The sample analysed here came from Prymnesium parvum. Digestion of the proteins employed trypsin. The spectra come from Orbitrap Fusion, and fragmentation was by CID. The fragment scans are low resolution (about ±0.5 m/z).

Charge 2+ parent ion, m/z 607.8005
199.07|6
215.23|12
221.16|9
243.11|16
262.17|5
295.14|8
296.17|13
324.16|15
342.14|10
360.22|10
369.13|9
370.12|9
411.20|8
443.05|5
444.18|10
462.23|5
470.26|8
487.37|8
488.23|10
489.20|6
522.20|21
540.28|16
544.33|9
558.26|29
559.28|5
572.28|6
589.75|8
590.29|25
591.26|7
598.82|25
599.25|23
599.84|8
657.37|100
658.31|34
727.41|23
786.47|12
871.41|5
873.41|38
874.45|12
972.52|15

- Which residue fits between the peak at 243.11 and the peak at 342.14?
  A gap of 99.03 fits valine (V), residue mass 99.07.

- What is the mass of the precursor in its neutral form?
  Multiplying (m/z − 1.00728) by 2 gives a neutral mass of 1213.586 Da.

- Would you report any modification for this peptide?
  Nope.

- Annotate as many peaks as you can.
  {"y4": 360.22, "y5 +E": 489.20, "y7 +PA": 657.37, "y8 +E": 786.47, "y9 +S": 873.41, "y10 +V": 972.52, "b2 +EL": 243.11, "b3 +V": 342.14, "b5 +SE": 558.26, "b3-H2O": 324.16, "b4-H2O": 411.20, "b5-H2O": 540.28, "a2": 215.23, "prec-H2O++": 598.82, "b5 M+1": 559.28, "y7 M+1": 658.31, "y9 M+1": 874.45}

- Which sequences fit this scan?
  ELVSEPAEGAGR
Chance of being right: 0.99

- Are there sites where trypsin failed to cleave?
  Missed sites: 0.

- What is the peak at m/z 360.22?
  m/z 360.22, ion y4, the last 4 residues (GAGR), charge 1+.

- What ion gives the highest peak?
  m/z 657.37 corresponds to y7, i.e. the last 7 residues (PAEGAGR), charge 1+.